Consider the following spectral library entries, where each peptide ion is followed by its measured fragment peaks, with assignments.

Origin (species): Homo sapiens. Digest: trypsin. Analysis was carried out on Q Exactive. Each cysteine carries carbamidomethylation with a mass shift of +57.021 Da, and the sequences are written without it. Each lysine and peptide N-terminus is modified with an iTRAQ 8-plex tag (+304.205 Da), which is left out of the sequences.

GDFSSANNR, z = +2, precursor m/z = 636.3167
103.088 = 54
112.087 = 95 immonium R-NH3
139.087 = 58
141.093 = 68
141.102 = 59
143.101 = 167
145.094 = 81
145.101 = 68
145.109 = 65
147.109 = 113
149.117 = 48
157.072 = 31
157.097 = 19
158.081 = 63
158.092 = 130 y1-NH3
159.105 = 61
160.088 = 244
161.111 = 69
162.095 = 254
163.098 = 309
163.111 = 110
165.118 = 19
175.119 = 339 y1
195.077 = 18
201.183 = 496
203.184 = 224
205.145 = 19
205.190 = 146
219.195 = 120
221.194 = 59
223.200 = 36
229.094 = 41
238.082 = 30
254.126 = 19
255.109 = 79
272.135 = 150 y2-NH3
289.161 = 59 y2
303.160 = 20
305.207 = 62
315.160 = 333
321.202 = 139
341.180 = 33
343.185 = 32
347.177 = 18
352.124 = 71
362.229 = 216 b1
369.152 = 61
386.178 = 109 y3-NH3
403.205 = 61 y3
405.274 = 37
423.162 = 35
433.269 = 48
451.316 = 36
457.218 = 35 y4-NH3
474.242 = 57 y4
476.258 = 18
477.257 = 576 b2
517.337 = 174
531.346 = 44
532.317 = 36
534.347 = 197
535.347 = 999
561.276 = 86 y5
596.334 = 37 a3
624.324 = 121 b3
627.309 = 57 p-H2O^2+
627.810 = 76 p-NH3^2+
648.304 = 119 y6
693.348 = 72 b4-H2O
711.354 = 83 b4
762.371 = 34
765.365 = 18
777.366 = 54 y7-H2O
778.351 = 84 y7-NH3
780.377 = 88 b5-H2O
795.375 = 777 y7
798.382 = 64 b5
851.415 = 19 b6-H2O
869.422 = 32 b6
893.381 = 40 y8-NH3
910.400 = 57 y8
949.410 = 46
950.398 = 79
967.420 = 724
983.472 = 40 b7
1051.451 = 18
1053.447 = 102
1105.505 = 17
1106.489 = 36
1107.504 = 38
1109.526 = 41
1110.510 = 45
1111.507 = 64
1123.499 = 65
1124.517 = 35
1125.521 = 78
1127.525 = 100
1129.512 = 140
1131.502 = 62
1132.556 = 18
Certainty: 99%

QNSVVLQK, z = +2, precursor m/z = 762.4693
101.088 = 23
105.095 = 32
130.086 = 23
136.076 = 29
139.087 = 108
141.093 = 161
141.102 = 74
143.101 = 332
145.100 = 247
145.110 = 178
147.109 = 266
149.116 = 75
158.092 = 70
159.104 = 64
160.088 = 20
161.111 = 89
162.094 = 35
163.098 = 39
163.111 = 85
165.117 = 32
175.119 = 37
188.110 = 82
200.180 = 22
201.183 = 999
203.184 = 357
205.191 = 216
215.117 = 28
219.193 = 394
221.194 = 158
223.201 = 40
232.140 = 150
233.131 = 26
283.141 = 19
298.158 = 37
301.153 = 22
304.225 = 39
305.210 = 143 cleaved tag
313.111 = 18
317.674 = 22
322.235 = 37
335.143 = 30
344.161 = 85
361.188 = 33
362.230 = 41
388.243 = 129
405.273 = 74 a1
406.258 = 68
416.160 = 64
420.234 = 154
433.268 = 509 b1
451.316 = 380 y1
462.232 = 20
515.226 = 32
530.289 = 23 b2-NH3
547.310 = 204 b2
548.305 = 27
553.324 = 29
561.356 = 27
562.345 = 127 y2-NH3
579.373 = 101 y2
606.344 = 75 a3
616.333 = 97 b3-H2O
634.341 = 288 b3
652.369 = 21
687.404 = 29
688.394 = 90
692.458 = 238 y3
705.412 = 113 a4
715.404 = 174 b4-H2O
716.393 = 121 b4-NH3
723.309 = 25
733.414 = 326 b4
748.484 = 24
753.958 = 35 p-NH3^2+
754.462 = 39 p-NH3^2+ 13C
759.426 = 19
787.462 = 29
791.523 = 92 y4
810.336 = 106
815.455 = 27 b5-NH3
831.479 = 22
832.479 = 373 b5
890.586 = 21 y5
945.566 = 203 b6
973.395 = 84
977.601 = 102
1073.637 = 149
1090.625 = 22
1091.656 = 88 y7
1120.483 = 117
1177.469 = 26
1201.698 = 37
1202.693 = 79
1203.716 = 25
1218.678 = 33
1219.727 = 230
1221.509 = 278
1221.745 = 25
1305.755 = 24
1383.613 = 23
Certainty: 99%